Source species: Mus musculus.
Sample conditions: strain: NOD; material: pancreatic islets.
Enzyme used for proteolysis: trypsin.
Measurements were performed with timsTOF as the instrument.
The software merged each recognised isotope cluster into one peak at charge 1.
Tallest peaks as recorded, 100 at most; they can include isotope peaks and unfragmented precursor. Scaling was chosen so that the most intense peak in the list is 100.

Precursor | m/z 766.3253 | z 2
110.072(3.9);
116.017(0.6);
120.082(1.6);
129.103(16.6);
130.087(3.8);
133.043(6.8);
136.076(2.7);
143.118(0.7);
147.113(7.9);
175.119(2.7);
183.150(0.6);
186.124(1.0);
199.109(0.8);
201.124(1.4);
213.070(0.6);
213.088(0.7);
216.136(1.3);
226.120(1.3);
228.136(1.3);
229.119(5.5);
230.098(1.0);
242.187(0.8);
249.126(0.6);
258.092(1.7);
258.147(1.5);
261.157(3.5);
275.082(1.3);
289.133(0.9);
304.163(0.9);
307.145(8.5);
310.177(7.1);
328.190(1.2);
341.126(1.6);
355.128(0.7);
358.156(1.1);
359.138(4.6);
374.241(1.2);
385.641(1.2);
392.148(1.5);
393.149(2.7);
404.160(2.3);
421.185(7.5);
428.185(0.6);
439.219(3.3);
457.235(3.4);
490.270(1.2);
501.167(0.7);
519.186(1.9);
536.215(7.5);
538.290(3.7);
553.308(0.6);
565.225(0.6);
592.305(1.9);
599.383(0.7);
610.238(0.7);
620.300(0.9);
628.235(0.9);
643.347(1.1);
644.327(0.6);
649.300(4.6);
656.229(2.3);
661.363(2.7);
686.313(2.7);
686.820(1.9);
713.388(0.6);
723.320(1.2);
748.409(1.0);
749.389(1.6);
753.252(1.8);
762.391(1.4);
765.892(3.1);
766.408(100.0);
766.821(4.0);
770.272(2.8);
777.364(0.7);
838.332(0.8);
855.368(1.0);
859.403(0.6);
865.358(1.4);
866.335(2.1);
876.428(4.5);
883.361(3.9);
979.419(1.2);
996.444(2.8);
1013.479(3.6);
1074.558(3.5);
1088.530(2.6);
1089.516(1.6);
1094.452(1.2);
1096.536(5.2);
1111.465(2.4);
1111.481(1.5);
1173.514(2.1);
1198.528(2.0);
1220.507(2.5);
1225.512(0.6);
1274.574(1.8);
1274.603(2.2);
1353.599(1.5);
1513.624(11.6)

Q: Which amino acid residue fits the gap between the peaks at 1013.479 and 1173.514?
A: Peak-to-peak difference 160.035; matches cysteine (C) with carbamidomethylation, residue mass 160.031.

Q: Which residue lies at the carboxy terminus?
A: Lysine, symbol K.

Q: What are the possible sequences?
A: C(cam)PTC(cam)HNIIDNC(cam)K (prob. 0.99)

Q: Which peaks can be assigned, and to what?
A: 110.072: imm. H, 129.103: y1-H2O, 130.087: y1-NH3, 133.043: a1, 147.113: y1, 199.109: int PT, 201.124: int ID-CO, 228.136: int NI, 229.119: int ID, 230.098: a2, 258.092: b2, 275.082: int NC(cam), 289.133: y2-H2O, 307.145: y2, 341.126: b3-H2O, 359.138: b3, 385.641: b6²⁺, 404.160: y3-NH3, 421.185: y3, 501.167: b4-H2O, 519.186: y4-NH3, 536.215: y4, 610.238: int PTC(cam)HN, 628.235: a5, 649.300: y5, 656.229: b5, 686.313: y11²⁺, 686.820: y11²⁺ iso1, 753.252: b6-NH3, 762.391: y6, 770.272: b6, 855.368: a7, 859.403: y7-NH3, 865.358: b7-H2O, 866.335: b7-NH3, 876.428: y7, 883.361: b7, 979.419: b8-NH3, 996.444: b8, 1013.479: y8, 1094.452: b9-NH3, 1111.465: b9, 1173.514: y9, 1225.512: b10, 1274.574: y10, 1353.599: y11-H2O

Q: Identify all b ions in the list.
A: b2, b3, b5, b6, b7, b8, b9 and b10.

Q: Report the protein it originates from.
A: Cytosolic 5'-nucleotidase 3A (Nt5c3a, Q9D020), residues 98 to 109; it is shared, with other genes numbering 1.

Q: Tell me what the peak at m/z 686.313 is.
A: m/z: 686.313 | Ion: y11²⁺ | Description: the last 11 residues (PTCHNIIDNCK), charge 2+

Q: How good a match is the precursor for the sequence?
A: -1.1 ppm, based on a calculated m/z of 766.3262.